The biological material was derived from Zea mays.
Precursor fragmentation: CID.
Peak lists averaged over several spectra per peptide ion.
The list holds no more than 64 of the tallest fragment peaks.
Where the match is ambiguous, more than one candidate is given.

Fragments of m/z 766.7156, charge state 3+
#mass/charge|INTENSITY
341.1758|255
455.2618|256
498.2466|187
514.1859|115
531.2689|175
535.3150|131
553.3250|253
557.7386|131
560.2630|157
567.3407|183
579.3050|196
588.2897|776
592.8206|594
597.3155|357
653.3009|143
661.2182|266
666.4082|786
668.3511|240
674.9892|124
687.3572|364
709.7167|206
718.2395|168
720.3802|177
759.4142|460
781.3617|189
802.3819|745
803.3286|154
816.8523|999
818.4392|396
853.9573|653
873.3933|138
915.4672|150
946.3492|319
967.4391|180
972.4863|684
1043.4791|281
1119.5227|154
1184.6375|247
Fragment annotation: 531.2689 -> y5, 588.2897 -> y6, 687.3572 -> y7, 802.3819 -> y8, 915.4672 -> y9, 972.4863 -> y10, 1119.5227 -> y11, 560.2630 -> y11 2+, 653.3009 -> y12 2+, 816.8523 -> y15 2+, 873.3933 -> y16 2+, 1043.4791 -> y20 2+, 553.3250 -> b6, 666.4082 -> b7, 535.3150 -> b6-H2O, 341.1758 -> int PATA, 514.1859 -> int PDDW, 661.2182 -> int PDDWM[Oxidation], 718.2395 -> int PDDWM[Oxidation]G
Call: IVPATAIPDDWM[Oxidation]GLDVGPDATK [99%]
Molecular formula: C102H160N24O34S
Calculated mass: 2297.1249 Da
Share of listed intensity explained: 56%
Backbone bonds with an ion: 11 of 21